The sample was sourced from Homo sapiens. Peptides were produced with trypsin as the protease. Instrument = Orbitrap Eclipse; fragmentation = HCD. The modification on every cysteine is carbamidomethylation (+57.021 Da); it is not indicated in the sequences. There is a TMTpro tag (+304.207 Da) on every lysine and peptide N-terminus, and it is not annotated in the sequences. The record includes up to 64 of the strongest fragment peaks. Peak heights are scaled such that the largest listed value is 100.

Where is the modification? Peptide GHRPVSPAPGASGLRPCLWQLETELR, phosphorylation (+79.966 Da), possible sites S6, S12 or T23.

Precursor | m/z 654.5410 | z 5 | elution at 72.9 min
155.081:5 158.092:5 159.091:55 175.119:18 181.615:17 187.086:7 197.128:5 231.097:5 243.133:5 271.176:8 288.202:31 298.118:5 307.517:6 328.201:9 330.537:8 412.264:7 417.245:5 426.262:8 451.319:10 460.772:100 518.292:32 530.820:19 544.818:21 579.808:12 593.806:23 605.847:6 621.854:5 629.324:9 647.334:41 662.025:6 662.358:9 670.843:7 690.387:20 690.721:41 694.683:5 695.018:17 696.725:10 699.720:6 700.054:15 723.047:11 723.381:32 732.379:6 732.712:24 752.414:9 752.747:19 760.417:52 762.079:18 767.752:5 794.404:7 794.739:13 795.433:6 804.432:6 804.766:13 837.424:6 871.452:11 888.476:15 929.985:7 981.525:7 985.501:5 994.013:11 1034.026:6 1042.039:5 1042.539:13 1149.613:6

A fit to b8 2+ at 593.806, b10 2+ at 670.843 and y18 2+ at 1042.039 is obtained with S6 and not with S12. Modification at S6 explains y4 at 518.292, y5 at 647.334 and y6 at 760.417; modification at T23 does not. The modification sits at S6, so the peptide is GHRPVS(ph)PAPGASGLRPCLWQLETELR.

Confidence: 99%
Assignments: 155.081 int PG | 158.092 y1-NH3 | 159.091 imm. W | 175.119 y1 | 197.128 int PV | 231.097 int ET | 243.133 int LE | 271.176 y2-NH3 | 288.202 y2 | 328.201 b3 2+ | 417.245 y3 | 426.262 b5 2+ | 460.772 b6-H3PO4 2+ | 518.292 y4 | 544.818 b8-H3PO4 2+ | 593.806 b8 2+ | 621.854 b10-H3PO4 2+ | 629.324 y5-H2O | 647.334 y5 | 670.843 b10 2+ | 694.683 b17 3+ | 732.379 b18 3+ | 760.417 y6 | 794.404 b19 3+ | 794.739 b19 3+ isotope | 871.452 y7-NH3 | 888.476 y7 | 1042.039 y18 2+ | 1042.539 y18 2+ isotope